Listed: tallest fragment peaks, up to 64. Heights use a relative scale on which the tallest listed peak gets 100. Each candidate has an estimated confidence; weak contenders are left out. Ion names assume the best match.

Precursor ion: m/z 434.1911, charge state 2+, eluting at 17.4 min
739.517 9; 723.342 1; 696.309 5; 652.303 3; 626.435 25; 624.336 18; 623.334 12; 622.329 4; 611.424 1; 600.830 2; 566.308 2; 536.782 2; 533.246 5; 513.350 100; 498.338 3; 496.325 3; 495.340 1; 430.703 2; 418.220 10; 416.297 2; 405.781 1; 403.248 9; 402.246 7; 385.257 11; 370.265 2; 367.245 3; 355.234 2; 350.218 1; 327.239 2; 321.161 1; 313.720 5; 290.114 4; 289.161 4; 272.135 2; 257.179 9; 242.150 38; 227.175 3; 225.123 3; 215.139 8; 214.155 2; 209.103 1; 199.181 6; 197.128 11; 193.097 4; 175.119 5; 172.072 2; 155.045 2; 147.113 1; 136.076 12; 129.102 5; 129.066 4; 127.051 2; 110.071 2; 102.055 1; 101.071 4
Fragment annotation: 175.119 (y1 +R); 418.220 (y3 +GW); 533.246 (y4 +D); 696.309 (y5 +Y); 172.072 (b2 +GN); 155.045 (b2-NH3); 136.076 (Imm-Y)
Plausible peptides:
1. GNYDGWR: 0.90
Molecular formula: C38H50N12O12
Monoisotopic mass: 866.3671 Da
Backbone bonds with an ion: 4 of 6
Residues whose order the peaks leave open: G1-N2, G5-W6
Looks chimeric with: GALLPLRK, 2+, precursor 434.29. Ions: 129.066 (b2); 147.113 (y1); 242.150 (b3); 355.234 (b4); 416.297 (y3); 513.350 (y4); 626.435 (y5); 739.517 (y6)

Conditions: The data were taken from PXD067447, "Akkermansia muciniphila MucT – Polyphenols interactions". The sample material stems from Akkermansia muciniphila ATCC BAA-835. Experimental condition: strain: MucT (ATCC BAA-835); material: cells; medium: basal medium; treatment: vehicle control; time: 12 h. The protease here was trypsin. Fragmentation by HCD; spectra measured on Orbitrap Exploris 480.